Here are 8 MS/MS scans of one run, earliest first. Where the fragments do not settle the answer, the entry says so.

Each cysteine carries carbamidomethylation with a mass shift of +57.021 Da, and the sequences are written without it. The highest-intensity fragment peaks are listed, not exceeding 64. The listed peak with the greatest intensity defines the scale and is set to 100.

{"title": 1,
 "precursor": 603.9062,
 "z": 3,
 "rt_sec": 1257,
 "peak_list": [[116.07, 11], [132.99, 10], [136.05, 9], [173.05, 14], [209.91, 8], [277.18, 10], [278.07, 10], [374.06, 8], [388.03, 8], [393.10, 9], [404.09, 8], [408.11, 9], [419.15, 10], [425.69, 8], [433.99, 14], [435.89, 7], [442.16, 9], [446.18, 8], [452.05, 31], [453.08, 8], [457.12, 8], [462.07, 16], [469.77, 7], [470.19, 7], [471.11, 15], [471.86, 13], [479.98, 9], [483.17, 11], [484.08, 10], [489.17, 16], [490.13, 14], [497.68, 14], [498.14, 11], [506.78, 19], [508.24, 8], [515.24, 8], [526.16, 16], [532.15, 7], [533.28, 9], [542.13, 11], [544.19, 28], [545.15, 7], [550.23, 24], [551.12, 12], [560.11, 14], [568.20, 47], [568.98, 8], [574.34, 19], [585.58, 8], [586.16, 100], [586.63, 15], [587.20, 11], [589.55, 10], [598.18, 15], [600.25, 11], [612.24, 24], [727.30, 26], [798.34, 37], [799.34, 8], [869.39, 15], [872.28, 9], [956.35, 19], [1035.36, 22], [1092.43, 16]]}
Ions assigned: y3 +YNR (452.05), y4 +C (612.24), y5 +D (727.30), y6 +A (798.34), y7 +A (869.39), y8 +S (956.35), b4 (470.19), b8^2 (471.11), b9^2 +A (506.78), b10^2 +A (542.13), y8-H2O^2 (469.77), b9-H2O^2 (497.68), b10-H2O^2 (533.28), parent-H2O^3 (598.18), immonium Y (136.05), y3 isotope (453.08), y6 isotope (799.34)
Putative peptide: [+43.0058]-STHTHSCSAADCYNR
Probability correct: 70%

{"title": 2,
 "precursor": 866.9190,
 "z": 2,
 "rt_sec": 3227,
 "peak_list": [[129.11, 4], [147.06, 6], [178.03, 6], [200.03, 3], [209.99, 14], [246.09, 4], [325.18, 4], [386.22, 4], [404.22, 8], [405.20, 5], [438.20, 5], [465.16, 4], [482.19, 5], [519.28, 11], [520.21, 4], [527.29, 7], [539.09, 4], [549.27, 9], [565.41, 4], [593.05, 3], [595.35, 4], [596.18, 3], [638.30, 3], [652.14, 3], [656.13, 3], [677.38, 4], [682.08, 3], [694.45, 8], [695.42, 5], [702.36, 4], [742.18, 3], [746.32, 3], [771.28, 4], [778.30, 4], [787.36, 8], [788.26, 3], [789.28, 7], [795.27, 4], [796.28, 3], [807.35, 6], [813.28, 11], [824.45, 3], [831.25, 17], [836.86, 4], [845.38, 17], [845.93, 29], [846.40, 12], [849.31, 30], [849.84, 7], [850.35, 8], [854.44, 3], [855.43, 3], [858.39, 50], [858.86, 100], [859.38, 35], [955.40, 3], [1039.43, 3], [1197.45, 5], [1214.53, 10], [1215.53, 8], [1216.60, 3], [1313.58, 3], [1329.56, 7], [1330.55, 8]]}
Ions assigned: y1 +K (147.06), y2 +V (246.09), y4 +GT (404.22), y5 +D (519.28), y8 +GSD (778.30), y10 +CT (1039.43), b1 +[+43.0058]-R (200.03), b4 +GPQ (482.19), b5 +L (595.35), b6 +V (694.45), b7 +C (854.44), b8 +T (955.40), b11 +GSD (1214.53), b12 +D (1329.56), y1-H2O (129.11), y4-H2O (386.22), b4-NH3 (465.16), b6-NH3 (677.38), b11-NH3 (1197.45), parent-H2O^2 (858.39), parent-NH3^2 (858.86), b6 isotope (695.42), b11 isotope (1215.53)
Putative peptide: [+43.0058]-RGPQLVCTGSDDGTVK
Probability correct: 85%

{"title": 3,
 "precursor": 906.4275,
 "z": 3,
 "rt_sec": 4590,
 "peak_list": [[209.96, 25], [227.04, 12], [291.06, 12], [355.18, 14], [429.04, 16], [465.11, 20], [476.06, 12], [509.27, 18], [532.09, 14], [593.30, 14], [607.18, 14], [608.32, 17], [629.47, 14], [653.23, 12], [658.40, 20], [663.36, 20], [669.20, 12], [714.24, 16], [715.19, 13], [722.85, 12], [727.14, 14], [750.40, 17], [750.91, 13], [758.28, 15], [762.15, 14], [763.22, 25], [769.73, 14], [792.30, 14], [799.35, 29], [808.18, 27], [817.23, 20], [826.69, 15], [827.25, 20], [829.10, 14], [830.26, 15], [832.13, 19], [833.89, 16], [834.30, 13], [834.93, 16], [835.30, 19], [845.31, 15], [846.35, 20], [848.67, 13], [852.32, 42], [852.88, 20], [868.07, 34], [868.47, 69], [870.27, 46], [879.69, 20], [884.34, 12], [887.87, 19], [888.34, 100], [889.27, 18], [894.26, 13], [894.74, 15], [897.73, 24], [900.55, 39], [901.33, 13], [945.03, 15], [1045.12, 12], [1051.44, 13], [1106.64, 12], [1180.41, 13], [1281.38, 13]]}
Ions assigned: y6 (663.36), y7 +E (792.30), y10 +TSA (1051.44), y14^2 (722.85), y17^2 +SEL (887.87), y23^3 (830.26), y24^3 +N[+0.9840] (868.47), b7 (845.31), b14^2 (769.73), b15^2 +Q (833.89), b16^2 +T (884.34), b24^3 (848.67), y8-NH3 (846.35), b5-H2O (593.30), parent-H2O^3 (900.55)
Putative peptide: NN[+0.9840]RQPYAVSELAGHQTSAESWGTGR
Probability correct: 15%
Lower-ranked matches: N[+0.9840]NRQPYAVSELAGHQTSAESWGTGR (15%); NNRQPYAVSELAGHQ[+0.9840]TSAESWGTGR (10%); NNRQ[+0.9840]PYAVSELAGHQTSAESWGTGR (10%)
The fragments leave the site open.

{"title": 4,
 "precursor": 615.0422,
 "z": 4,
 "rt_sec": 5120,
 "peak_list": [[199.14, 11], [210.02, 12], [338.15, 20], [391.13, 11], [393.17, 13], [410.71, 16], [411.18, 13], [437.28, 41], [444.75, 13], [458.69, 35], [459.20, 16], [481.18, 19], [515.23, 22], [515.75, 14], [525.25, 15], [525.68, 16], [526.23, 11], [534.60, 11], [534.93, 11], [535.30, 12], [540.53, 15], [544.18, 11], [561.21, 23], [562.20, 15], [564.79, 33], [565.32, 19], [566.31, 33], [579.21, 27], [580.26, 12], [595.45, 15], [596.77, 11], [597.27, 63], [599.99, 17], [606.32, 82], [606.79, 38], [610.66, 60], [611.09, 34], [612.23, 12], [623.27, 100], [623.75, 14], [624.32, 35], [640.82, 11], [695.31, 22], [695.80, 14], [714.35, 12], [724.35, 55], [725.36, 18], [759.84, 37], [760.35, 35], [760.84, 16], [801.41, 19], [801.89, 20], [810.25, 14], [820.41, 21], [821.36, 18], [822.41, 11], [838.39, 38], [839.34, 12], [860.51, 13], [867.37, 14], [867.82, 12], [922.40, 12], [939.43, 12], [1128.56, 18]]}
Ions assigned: y2 +YR (338.15), y3 +V (437.28), y4 +E (566.31), y5 +G (623.27), y6 +T (724.35), y7 +N (838.39), y8 +T (939.43), b3 +[+43.0058]-VLH (393.17), b8^2 (458.69), b9^2 +I (515.23), b10 +V (1128.56), b10^2 (564.79), b12^2 +TC (695.31), b13^2 +E (759.84), b15^2 +TN (867.37), y7-H2O (820.41), y8-NH3 (922.40), b14-H2O^2 (801.41), parent-H2O^4 (610.66), y6 isotope (725.36), y7 isotope (839.34)
Putative peptide: [+43.0058]-VLHEAEGHIVTCETNTGEVYR
Probability correct: 80%

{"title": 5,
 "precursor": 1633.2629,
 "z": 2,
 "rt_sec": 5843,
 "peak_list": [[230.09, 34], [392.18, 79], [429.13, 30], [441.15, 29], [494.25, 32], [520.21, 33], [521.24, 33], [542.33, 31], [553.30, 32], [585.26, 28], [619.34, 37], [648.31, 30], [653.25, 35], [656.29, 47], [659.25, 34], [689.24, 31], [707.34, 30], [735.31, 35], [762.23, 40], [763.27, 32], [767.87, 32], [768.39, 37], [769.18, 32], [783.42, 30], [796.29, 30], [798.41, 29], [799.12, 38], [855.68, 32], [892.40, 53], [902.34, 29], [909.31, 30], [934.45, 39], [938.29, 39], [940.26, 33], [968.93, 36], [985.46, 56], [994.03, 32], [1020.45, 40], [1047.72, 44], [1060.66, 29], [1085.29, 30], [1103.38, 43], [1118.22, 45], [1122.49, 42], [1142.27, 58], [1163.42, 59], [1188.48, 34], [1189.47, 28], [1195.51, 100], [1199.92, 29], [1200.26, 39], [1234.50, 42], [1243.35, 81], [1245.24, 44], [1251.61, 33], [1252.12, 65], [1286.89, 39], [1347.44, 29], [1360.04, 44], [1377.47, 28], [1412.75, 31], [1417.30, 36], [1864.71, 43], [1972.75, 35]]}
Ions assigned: y4 (392.18), y5 +Q (520.21), y6 +V (619.34), y10 (1020.45), y23^2 (1251.61), b7 (892.40), b10 +TQI (1234.50), b9-H2O (1103.38)
Putative peptide: DIENQYETQITQIEHEVSSSGQEVQSSAK selected as M+1
Probability correct: 70%

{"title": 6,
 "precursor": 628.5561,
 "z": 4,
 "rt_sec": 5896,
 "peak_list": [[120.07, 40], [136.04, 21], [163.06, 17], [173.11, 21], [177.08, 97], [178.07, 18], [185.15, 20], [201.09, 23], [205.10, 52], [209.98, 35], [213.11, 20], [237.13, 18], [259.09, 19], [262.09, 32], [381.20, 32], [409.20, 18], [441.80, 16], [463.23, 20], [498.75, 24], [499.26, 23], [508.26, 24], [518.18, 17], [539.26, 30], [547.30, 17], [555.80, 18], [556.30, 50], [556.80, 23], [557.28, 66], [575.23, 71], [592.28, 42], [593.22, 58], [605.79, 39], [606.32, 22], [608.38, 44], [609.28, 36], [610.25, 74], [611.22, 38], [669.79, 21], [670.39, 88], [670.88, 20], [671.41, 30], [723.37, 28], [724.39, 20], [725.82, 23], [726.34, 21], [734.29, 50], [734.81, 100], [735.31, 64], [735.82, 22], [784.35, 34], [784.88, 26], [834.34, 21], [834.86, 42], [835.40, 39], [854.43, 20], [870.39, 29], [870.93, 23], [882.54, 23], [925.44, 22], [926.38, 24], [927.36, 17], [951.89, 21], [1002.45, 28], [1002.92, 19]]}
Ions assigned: y3 +PHK (381.20), y5 +AR (608.38), y6 +N[+0.9840] (723.37), y7 +M (854.43), y8 +A (925.44), y8^2 (463.23), y9^2 +A (498.75), y10^2 +D (556.30), y11^2 +V (605.79), y12^2 +E (670.39), y13^2 +E (734.81), y14^2 +V (784.35), y15^2 +T (834.86), y15^3 (557.28), y16^2 +A (870.39), y17^2 +Y (951.89), y18^2 +T (1002.45), b2 +GF (205.10), b3 +G (262.09), b4 +F (409.20), b5 +V (508.26), b9-H2O (926.38), a2 (177.08), immonium F (120.07), immonium Y (136.04), b9-H2O isotope (927.36)
Putative peptide: GFGFVTYATVEEVDAAMN[+0.9840]ARPHK
Probability correct: 80%
Lower-ranked matches: GFGFVTYATVEEVDAAMNAR[+0.9840]PHK (10%)
The fragments leave the site open.

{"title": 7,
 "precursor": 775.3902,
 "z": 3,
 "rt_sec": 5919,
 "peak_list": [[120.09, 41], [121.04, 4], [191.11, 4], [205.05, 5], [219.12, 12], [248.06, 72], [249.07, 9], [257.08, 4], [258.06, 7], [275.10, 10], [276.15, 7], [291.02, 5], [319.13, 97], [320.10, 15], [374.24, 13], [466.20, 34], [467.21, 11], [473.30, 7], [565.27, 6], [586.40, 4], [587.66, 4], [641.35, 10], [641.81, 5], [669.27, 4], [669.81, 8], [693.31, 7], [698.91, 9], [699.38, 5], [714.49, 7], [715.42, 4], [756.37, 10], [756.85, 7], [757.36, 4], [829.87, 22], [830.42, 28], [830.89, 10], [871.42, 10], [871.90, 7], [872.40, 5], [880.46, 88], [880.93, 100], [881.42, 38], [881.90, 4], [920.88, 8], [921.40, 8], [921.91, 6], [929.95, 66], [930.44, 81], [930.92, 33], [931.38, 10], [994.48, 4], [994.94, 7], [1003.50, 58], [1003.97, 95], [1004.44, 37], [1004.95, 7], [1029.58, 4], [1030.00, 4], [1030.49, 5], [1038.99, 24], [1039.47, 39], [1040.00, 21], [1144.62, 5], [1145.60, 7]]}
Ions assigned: y2 +QK (275.10), y3 +V (374.24), y4 +V (473.30), y5 +I (586.40), y6 +K (714.49), y9 +TVD (1029.58), y10 +D (1144.62), y11^2 +H (641.35), y13^2 +DD (756.37), y14^2 +F (830.42), y15^2 +T (880.93), y16^2 +V (930.44), y17^2 +F (1003.97), y18^2 +A (1039.47), b2 +[+43.0058]-GF (248.06), b3 +A (319.13), b4 +F (466.20), b5 +V (565.27), y2-H2O (257.08), y2-NH3 (258.06), y15-H2O^2 (871.42), y17-H2O^2 (994.48), y18-H2O^2 (1030.00), b12^2 or y12^2 (698.91), y16-NH3^2 or y16-H2O^2 (921.40), immonium F (120.09), b4 isotope (467.21)
Putative peptide: [+43.0058]-GFAFVTFDDHDTVDKIVVQK
Probability correct: 85%

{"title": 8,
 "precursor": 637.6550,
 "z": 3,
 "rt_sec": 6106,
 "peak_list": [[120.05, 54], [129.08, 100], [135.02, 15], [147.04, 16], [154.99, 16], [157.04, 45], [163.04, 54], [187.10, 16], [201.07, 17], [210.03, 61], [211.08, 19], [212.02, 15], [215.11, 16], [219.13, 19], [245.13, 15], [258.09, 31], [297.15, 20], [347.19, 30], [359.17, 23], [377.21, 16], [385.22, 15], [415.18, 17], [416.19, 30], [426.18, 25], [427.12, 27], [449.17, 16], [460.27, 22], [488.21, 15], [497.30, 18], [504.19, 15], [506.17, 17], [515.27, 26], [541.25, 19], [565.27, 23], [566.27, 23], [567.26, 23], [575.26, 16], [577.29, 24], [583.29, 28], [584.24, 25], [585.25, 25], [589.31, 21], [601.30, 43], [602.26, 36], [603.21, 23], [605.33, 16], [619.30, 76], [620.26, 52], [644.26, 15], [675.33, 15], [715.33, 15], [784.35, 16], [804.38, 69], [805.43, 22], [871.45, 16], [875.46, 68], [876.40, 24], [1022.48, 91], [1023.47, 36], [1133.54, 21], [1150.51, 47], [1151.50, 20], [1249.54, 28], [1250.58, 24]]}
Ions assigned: -
Putative peptide: unassigned

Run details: Material from Homo sapiens was analysed. Digestion protease: trypsin. Acquisition: HCD on Orbitrap Fusion Lumos. Fragment tolerance: 0.5 m/z.